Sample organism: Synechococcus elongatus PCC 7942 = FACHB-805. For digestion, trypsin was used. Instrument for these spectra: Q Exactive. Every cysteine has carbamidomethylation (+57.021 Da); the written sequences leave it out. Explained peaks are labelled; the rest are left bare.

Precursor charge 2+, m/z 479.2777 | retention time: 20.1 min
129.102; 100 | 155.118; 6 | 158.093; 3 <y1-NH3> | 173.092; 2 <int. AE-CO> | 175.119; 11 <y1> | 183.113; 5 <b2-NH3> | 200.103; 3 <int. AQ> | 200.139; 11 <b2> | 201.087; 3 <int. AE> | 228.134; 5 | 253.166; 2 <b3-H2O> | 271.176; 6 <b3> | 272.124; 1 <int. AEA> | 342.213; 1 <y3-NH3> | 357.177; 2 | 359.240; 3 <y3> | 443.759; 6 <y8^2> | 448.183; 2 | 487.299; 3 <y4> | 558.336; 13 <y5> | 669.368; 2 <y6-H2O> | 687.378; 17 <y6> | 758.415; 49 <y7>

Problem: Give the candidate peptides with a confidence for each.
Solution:
1. AKAEAQALR	99%